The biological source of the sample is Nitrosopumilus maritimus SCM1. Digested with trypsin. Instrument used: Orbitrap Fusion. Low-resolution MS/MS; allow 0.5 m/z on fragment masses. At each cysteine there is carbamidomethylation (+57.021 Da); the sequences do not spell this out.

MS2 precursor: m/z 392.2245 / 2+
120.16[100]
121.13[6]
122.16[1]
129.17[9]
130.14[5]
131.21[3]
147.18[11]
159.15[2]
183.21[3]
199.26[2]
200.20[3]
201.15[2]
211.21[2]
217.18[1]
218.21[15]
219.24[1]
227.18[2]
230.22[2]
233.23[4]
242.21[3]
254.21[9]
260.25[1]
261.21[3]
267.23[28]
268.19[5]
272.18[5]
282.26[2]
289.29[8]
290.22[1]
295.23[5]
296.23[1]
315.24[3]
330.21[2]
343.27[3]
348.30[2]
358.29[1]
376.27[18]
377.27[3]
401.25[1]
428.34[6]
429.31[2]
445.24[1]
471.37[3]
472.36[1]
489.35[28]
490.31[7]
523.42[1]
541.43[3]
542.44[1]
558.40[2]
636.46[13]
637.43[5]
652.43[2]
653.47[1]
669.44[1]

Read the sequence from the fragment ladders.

The precursor sits at m/z 392.2245 with charge 2+, so the neutral mass is 782.434 Da.

Reading from the C-terminal end, the y series starts at water plus a proton (19.018):
y1 147.18: +128.16 = K/Q
y2 218.21: +71.03 = A
y3 289.29: +71.08 = A
y4 376.27: +86.98 = S
y5 489.35: +113.08 = L/I
y6 636.46: +147.11 = F
Going from the last y ion to the whole peptide (MH+): 146.98 = F

From a start of one proton (1.007), the b ions read from the N-terminal end:
b2 295.23: +294.22 = a gap that may be F + F, or F + M(+15.99), or M + Y, or M(+15.99) + M(+15.99) (this step gives no order)
b(n) 637.43: +342.20 = a gap that may be R + W (this step gives no order)
MH+ minus water minus the last b ion: 128.00 = K/Q

It matches FFLSAAK, which is 782.433 Da by calculation. The mass differences alone cannot distinguish L from I or K from Q.

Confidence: 0.99
Ion assignments:
- 129.17: y1-H2O
- 147.18: y1
- 200.20: y2-H2O
- 218.21: y2
- 267.23: a2
- 272.18: y3-NH3
- 289.29: y3
- 295.23: b2
- 376.27: y4
- 377.27: y4 13C
- 471.37: y5-H2O
- 489.35: y5
- 490.31: y5 13C
- 636.46: y6
- 637.43: b6